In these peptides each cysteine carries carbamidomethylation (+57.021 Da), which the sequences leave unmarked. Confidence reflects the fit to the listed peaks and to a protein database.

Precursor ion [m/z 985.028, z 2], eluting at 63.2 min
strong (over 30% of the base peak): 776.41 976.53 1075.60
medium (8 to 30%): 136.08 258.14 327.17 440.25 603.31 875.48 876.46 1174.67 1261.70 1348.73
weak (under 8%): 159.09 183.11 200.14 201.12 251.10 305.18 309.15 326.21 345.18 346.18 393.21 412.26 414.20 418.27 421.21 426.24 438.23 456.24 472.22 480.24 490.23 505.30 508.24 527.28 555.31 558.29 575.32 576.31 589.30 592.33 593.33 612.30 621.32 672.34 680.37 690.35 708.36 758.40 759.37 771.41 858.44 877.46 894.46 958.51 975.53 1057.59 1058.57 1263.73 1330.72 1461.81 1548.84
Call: SGLYSLSSVVTVPSSSLGTK
Conf.: very high
Calculated mass: 1968.0415 Da | Matched intensity: 77% | Backbone bonds with an ion: 14 of 19 | From protein: Immunoglobulin heavy constant gamma 4 (IGHG4, P01861) | Observed mass: 1968.041 Da
Assignments: 136.08 [imm Y]; 183.11 [int SL-H2O]; 201.12 [int SL]; 251.10 [int YS]; 258.14 [b3]; 305.18 [y3]; 345.18 [int SSLG]; 393.21 [a4]; 418.27 [y4]; 421.21 [b4]; 480.24 [a5]; 490.23 [b5-H2O]; 505.30 [y5]; 508.24 [b5]; 592.33 [y6]; 593.33 [a6]; 603.31 [b6-H2O]; 621.32 [b6]; 690.35 [b7-H2O]; 708.36 [b7]; 758.40 [y8-H2O]; 776.41 [y8]; 875.48 [y9]; 894.46 [b9]; 958.51 [y10-H2O]; 976.53 [y10]; 1057.59 [y11-H2O]; 1058.57 [y11-NH3]; 1075.60 [y11]; 1174.67 [y12]; 1261.70 [y13]; 1330.72 [y14-H2O]; 1348.73 [y14]; 1461.81 [y15]; 1548.84 [y16]

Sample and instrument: Sample species: Homo sapiens. Recorded for this sample: material: serum antibodies; extract: desmoglein affinity-purified (bound) fraction; method: LC-MS/MS, Q Exactive Plus. Precursors were fragmented using HCD.